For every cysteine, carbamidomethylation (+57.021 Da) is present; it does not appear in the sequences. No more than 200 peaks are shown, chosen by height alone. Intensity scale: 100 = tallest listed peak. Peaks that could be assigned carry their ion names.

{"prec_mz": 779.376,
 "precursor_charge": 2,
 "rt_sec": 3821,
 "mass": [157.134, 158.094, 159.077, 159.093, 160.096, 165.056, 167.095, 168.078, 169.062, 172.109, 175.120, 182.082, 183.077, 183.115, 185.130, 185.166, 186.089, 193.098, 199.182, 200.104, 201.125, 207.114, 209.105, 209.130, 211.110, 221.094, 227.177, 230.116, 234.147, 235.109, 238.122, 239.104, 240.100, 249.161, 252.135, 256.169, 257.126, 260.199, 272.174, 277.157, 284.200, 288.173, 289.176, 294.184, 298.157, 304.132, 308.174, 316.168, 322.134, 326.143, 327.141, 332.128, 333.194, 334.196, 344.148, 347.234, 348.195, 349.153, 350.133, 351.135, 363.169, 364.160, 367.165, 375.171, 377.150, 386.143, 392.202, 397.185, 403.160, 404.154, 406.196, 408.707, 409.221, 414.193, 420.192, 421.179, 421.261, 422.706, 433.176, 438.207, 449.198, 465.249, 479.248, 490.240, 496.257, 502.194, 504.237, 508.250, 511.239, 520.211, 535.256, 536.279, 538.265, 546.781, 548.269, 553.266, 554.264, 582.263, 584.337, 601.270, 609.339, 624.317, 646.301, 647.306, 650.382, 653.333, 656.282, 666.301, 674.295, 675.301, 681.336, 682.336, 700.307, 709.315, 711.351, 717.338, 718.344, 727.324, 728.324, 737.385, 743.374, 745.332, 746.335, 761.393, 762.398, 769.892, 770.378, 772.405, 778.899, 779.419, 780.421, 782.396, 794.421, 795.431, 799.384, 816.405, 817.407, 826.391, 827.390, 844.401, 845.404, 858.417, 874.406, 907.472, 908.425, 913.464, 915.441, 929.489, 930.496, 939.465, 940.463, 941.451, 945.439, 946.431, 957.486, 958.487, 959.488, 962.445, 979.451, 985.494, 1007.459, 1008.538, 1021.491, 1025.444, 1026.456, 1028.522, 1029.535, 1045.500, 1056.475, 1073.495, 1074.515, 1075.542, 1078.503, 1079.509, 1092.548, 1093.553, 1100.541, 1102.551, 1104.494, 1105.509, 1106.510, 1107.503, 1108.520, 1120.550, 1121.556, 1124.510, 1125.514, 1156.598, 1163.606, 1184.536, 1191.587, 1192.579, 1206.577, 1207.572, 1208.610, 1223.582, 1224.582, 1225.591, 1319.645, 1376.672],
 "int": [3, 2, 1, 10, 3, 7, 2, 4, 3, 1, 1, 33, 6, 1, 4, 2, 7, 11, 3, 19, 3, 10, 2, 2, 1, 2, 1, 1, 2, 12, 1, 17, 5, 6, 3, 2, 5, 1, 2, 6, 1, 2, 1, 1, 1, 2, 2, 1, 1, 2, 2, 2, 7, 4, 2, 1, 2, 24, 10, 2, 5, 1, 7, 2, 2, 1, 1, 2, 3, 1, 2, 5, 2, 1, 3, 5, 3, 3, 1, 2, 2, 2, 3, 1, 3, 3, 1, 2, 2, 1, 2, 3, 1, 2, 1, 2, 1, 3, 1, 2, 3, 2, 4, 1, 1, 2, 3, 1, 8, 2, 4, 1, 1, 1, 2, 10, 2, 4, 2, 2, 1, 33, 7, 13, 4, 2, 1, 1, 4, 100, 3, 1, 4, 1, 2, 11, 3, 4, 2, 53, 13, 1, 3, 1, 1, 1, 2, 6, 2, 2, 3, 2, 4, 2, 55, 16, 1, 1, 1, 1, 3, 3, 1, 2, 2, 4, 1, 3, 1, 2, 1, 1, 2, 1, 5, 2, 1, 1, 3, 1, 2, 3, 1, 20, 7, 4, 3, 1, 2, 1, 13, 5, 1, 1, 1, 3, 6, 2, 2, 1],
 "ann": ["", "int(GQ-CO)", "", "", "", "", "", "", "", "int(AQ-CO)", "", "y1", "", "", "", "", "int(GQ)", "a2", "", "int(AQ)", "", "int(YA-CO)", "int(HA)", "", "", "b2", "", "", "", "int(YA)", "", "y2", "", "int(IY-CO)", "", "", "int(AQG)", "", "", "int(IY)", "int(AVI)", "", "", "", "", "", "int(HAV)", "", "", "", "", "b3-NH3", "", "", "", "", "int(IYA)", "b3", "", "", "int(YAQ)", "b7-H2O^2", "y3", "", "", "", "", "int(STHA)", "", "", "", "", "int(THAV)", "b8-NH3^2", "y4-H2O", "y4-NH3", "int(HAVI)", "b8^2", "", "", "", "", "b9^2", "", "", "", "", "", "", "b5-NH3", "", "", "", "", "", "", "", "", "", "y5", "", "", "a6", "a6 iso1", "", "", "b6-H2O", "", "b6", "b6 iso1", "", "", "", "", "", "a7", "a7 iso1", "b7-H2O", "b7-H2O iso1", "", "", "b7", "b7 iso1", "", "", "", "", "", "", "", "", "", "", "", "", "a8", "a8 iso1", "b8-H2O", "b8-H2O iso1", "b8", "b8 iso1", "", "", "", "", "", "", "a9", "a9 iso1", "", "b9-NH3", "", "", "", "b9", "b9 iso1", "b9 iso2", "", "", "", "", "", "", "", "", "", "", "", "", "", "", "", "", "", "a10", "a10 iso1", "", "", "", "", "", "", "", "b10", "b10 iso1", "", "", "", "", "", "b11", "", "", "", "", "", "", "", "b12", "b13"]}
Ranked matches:
1) YGQSTHAVIYAQGY, probability 0.99
Modifications: none; Chemical formula: C71H100N18O22; Theoretical neutral mass: 1556.7260 Da; Explained intensity: 54%; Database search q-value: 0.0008

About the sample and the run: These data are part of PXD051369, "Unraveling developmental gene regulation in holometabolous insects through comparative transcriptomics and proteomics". The sample comes from Bombyx mori. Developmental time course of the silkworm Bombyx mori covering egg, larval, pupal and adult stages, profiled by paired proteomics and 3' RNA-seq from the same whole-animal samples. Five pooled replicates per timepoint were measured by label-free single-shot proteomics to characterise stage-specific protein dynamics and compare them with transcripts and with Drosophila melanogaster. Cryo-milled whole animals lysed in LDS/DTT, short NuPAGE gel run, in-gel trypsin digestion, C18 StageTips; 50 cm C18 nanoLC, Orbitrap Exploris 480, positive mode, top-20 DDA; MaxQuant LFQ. Protein cleavage by trypsin. Measured on Orbitrap Exploris 480 (HCD).